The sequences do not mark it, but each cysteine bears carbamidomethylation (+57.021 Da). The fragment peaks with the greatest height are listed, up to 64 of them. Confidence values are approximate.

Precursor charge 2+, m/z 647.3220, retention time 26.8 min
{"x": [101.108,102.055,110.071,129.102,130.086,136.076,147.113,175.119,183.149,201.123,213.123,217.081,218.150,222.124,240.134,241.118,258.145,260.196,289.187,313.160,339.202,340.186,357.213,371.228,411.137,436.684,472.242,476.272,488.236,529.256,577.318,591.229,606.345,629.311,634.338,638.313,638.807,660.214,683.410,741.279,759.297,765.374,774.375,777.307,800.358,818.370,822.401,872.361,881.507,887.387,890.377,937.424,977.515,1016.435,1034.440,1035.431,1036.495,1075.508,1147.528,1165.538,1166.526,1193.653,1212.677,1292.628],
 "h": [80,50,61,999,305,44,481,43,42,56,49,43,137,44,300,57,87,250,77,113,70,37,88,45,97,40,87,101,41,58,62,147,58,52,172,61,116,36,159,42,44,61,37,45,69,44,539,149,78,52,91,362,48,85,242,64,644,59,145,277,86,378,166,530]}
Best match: KEVDGMGTSEIK
Certainty: 99%
Mods: none
Theoretical neutral mass: 1292.6282 Da
Precursor mass error: +1.0 ppm
Intensity explained: 66%
Bond coverage: 10 of 11
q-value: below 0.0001
Order not fixed by the main ion series: S9-E10
Labelled peaks:
101.108 a1
102.055 Imm-E
129.102 y1-H2O
130.086 y1-NH3
147.113 y1
217.081 int SE
240.134 b2-H2O
241.118 b2-NH3
258.145 b2
260.196 y2
339.202 b3-H2O
340.186 b3-NH3
357.213 b3
371.228 y3-H2O
472.242 b4
476.272 y4
529.256 b5
577.318 y5
634.338 y6
638.313 precursor-H2O++
638.807 precursor-NH3++
765.374 y7
800.358 b8-H2O
818.370 b8
822.401 y8
887.387 b9-H2O
937.424 y9
1016.435 b10-H2O
1034.440 b10
1036.495 y10
1147.528 b11
1165.538 y11

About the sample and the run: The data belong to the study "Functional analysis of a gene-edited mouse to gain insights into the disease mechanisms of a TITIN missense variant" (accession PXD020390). Material from Mus musculus was analysed. Experimental condition: material: heart. Digestion was done with trypsin. MS used: Q Exactive.